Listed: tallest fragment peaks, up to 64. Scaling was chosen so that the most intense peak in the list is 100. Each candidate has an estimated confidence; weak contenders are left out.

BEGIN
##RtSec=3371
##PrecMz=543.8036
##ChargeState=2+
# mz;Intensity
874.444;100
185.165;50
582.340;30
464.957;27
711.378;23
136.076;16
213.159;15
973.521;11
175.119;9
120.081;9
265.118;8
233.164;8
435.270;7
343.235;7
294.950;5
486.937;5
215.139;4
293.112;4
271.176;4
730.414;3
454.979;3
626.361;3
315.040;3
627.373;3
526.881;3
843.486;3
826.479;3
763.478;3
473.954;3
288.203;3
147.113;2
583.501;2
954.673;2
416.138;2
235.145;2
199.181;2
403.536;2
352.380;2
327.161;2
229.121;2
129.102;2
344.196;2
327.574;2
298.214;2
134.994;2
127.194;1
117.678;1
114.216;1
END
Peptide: LVYEFFLR (likely) / LVYEFFIR (long shot)
Measured neutral mass: 1085.593 Da
Peak identities (best match):
* 175.119 = y_1 +R
* 288.203 = y_2 +L
* 435.270 = y_3 +F
* 582.340 = y_4 +F
* 711.378 = y_5 +E
* 874.444 = y_6 +Y
* 973.521 = y_7 +V
* 213.159 = b_2 +LV
* 271.176 = y_2-NH3
* 185.165 = a_2
* 265.118 = YE-CO internal
* 293.112 = YE internal
* 120.081 = Imm-F
* 136.076 = Imm-Y

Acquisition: The sample was taken from Homo sapiens. The fragmentation method was HCD.